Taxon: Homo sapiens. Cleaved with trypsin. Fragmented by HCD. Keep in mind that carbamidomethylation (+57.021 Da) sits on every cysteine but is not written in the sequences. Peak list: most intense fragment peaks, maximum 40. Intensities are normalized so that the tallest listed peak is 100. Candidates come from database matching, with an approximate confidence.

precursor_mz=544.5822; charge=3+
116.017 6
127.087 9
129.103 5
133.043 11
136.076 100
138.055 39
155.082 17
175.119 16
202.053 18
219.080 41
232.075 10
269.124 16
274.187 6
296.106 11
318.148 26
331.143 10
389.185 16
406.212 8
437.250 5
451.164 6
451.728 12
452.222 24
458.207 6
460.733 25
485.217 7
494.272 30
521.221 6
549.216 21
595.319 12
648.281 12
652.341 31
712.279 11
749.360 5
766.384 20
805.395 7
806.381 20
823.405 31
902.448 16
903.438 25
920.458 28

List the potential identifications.
AM(+15.99)VACYPGNGTGYVR, probability 99%

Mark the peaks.
136.076	Y immonium
219.080	b2
652.341	y6
823.405	y8
494.272	y4
920.458	y9
318.148	b3
460.733	y9²⁺
903.438	y9-NH3
452.222	y9-NH3²⁺
549.216	b5
766.384	y7
806.381	y8-NH3
155.082	b2-CH4SO
902.448	y9-H2O
175.119	y1
389.185	b4
269.124	PGN internal
451.728	y9-H2O²⁺
648.281	b6-CH4SO
595.319	y5
712.279	b6
133.043	C(cam) immonium
331.143	VAC internal
232.075	AC internal
485.217	b5-CH4SO
805.395	y8-H2O
274.187	y2
521.221	a5
437.250	y3
749.360	y7-NH3

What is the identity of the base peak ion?
That's Y immonium at m/z 136.076, in other words the immonium ion of tyrosine.

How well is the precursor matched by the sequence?
Theory gives m/z 544.5817; the error is then +1.0 ppm.